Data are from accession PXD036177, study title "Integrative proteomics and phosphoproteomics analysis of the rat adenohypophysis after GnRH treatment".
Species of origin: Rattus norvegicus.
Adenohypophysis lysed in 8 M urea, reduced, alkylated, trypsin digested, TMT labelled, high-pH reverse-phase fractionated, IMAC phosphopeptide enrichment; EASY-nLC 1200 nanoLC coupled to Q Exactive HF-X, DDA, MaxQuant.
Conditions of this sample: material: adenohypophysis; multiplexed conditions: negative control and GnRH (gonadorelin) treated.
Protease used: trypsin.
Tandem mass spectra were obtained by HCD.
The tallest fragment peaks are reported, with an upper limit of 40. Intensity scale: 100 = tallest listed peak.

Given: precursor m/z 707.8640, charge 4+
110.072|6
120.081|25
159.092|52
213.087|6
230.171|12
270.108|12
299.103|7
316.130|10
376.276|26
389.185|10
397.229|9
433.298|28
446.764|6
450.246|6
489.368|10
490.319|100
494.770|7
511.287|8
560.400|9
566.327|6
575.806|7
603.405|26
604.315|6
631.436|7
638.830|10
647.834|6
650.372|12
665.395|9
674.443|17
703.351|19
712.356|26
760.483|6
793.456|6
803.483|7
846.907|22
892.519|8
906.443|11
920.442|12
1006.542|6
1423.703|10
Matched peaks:
- 490.32: y(3)
- 159.09: immonium W
- 433.30: y(2)
- 376.28: y(1)
- 712.36: b(11)(2+)
- 603.41: y(4)
- 120.08: immonium F
- 846.91: b(14)(2+)
- 674.44: y(5)
- 230.17: tag ion
- 920.44: b(15)(2+)
- 270.11: internal-PDG
- 316.13: internal-WE
- 1423.70: b(11)
- 638.83: b(10)-H2O(2+)
- 665.40: b(4)
- 397.23: b(5)(2+)
- 892.52: b(6)
- 511.29: b(7)(2+)
- 575.81: b(8)(2+)
- 803.48: y(6)
- 647.83: b(10)(2+)
- 566.33: b(3)
- 446.76: b(6)(2+)
- 213.09: internal-PD
- 604.32: b(9)(2+)
- 793.46: b(5)
- 110.07: immonium H
Peptide: [+229.1629]-AQHVQVEEGSEPDGFWEALGGK[+229.1629] (confidence 99%)
Modifications: a TMT 6/10/11-plex tag on the N-terminus and a TMT 6/10/11-plex tag on K22
Chemical formula: C120[13C]8H192N30[15N]2O40
Calculated mass: 2827.4183 Da
Share of listed intensity explained: 81%
Source protein: Gelsolin (Gsn, Q68FP1)
Position in protein: 625-646
Order not fixed by the main ion series: A1-H3, P12-G14